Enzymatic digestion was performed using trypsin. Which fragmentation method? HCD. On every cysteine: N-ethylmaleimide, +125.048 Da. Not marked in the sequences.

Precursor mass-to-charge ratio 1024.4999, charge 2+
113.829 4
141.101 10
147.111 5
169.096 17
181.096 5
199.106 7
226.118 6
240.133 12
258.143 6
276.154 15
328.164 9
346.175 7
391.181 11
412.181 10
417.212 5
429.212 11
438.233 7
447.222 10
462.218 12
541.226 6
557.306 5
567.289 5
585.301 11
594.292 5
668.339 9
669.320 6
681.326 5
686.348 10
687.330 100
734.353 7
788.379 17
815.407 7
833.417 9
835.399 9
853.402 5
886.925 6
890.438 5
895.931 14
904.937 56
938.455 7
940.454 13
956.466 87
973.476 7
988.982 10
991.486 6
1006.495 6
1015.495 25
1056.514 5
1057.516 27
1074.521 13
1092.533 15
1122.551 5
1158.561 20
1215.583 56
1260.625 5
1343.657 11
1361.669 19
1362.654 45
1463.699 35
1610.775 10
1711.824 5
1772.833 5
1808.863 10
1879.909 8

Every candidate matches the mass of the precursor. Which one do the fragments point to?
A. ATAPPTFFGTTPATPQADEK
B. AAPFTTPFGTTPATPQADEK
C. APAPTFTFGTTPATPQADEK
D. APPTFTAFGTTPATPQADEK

It's C: APAPTFTFGTTPATPQADEK.

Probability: 99%
Ion assignments: a2 (141.101) | y1 (147.111) | b2 (169.096) | int(PT-H2O) (181.096) | int(PT) (199.106) | int(PQ) (226.118) | b3 (240.133) | y2-H2O (258.143) | y2 (276.154) | int(PTF-H2O) (328.164) | int(PTF) (346.175) | y3 (391.181) | int(PQAD) (412.181) | int(APTF) (417.212) | b5 (438.233) | int(PTFT) (447.222) | y4 (462.218) | int(PQADE) (541.226) | a6 (557.306) | b6-H2O (567.289) | b6 (585.301) | int(PTFTF) (594.292) | b7-H2O (668.339) | y6-H2O (669.320) | b7 (686.348) | y6 (687.330) | y7 (788.379) | b8-H2O (815.407) | b8 (833.417) | b9 (890.438) | y17-H2O(2+) (895.931) | y17(2+) (904.937) | y9-H2O (938.455) | y18(2+) (940.454) | y9 (956.466) | b10-H2O (973.476) | y19(2+) (988.982) | b10 (991.486) | parent-H2O(2+) (1015.495) | y10 (1057.516) | b11-H2O (1074.521) | b11 (1092.533) | y11 (1158.561) | y12 (1215.583) | b13 (1260.625) | b14-H2O (1343.657) | b14 (1361.669) | y13 (1362.654) | y14 (1463.699) | y15 (1610.775) | y16 (1711.824) | b18 (1772.833) | y17 (1808.863) | y18 (1879.909)